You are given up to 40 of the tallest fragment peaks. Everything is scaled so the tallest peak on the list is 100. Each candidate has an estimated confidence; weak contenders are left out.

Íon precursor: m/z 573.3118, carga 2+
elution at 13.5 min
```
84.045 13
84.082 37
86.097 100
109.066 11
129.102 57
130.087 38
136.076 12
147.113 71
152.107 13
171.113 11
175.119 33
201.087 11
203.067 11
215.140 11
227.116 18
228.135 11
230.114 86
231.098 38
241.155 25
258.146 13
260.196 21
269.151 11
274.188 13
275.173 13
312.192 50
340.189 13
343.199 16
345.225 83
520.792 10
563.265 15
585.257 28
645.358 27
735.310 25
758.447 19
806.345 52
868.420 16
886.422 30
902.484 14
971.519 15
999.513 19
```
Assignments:
147.113	y1
260.196	y2
902.484	y8
585.257	b5
886.422	b8
999.513	b9
129.102	y1-H2O
130.087	y1-NH3
520.792	y9-H2O++
227.116	b2-NH3
868.420	b8-H2O
971.519	a9
84.045	immonium E-H2O
84.082	immonium K-NH3
86.097	immonium L/I
Proposed peptide: SRPEDLSTLK
Est. probability: 90%
Modifications: none; Chemical formula: C48H84N14O18; Calculated mass: 1144.6088 Da; Precursor error: +0.2 ppm; Bonds covered: 4 of 9; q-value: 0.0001; Organism: Myxococcus xanthus; Measured neutral mass: 1144.609 Da

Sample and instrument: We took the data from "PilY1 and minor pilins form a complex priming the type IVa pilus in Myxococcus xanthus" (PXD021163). The sample is from Myxococcus xanthus DK 1622. Experimental condition: strain: DK1622 derivative. The digestion used trypsin. Recorded on Q Exactive.